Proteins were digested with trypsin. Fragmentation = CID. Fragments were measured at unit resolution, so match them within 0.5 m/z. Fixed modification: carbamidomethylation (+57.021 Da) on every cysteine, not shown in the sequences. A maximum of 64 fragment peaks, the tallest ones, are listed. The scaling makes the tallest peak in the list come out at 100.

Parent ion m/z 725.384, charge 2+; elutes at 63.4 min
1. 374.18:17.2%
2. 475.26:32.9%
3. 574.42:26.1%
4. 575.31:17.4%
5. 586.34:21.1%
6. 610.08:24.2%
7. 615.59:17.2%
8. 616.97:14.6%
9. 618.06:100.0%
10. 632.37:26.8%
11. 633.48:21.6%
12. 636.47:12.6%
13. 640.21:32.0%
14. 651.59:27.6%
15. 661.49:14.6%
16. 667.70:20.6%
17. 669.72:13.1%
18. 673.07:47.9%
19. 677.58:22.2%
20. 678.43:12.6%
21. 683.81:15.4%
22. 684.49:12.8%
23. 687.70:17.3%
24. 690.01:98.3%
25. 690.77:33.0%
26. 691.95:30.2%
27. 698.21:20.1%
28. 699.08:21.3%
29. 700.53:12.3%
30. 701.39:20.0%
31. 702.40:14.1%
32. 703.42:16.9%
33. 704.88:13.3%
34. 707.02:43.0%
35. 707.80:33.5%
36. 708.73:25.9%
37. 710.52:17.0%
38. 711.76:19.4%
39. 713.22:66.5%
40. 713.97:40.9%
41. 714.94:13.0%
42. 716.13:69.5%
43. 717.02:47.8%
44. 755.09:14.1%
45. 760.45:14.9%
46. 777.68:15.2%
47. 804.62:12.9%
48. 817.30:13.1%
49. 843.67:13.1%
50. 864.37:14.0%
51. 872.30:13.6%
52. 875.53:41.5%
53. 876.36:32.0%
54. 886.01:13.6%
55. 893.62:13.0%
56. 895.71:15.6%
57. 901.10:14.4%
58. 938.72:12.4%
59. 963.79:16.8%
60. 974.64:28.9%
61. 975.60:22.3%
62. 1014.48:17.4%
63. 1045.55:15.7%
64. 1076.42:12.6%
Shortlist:
* GISM(ox)AVDSVVTNLK (prob. 99%)
Mods: oxidation on M4 | Monoisotopic mass: 1448.7545 Da | Intensity explained: 16% | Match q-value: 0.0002 | Precursor neutral mass: 1448.753 Da | Residues the ladder does not order: G1-M4, S8-V9, N12-K14
Ion assignments: y3 374.18; y4 475.26; y5 574.42; y7 760.45; y8 875.53; y9 974.64; y10 1045.55; b11 1076.42; prec-H2O^2 716.13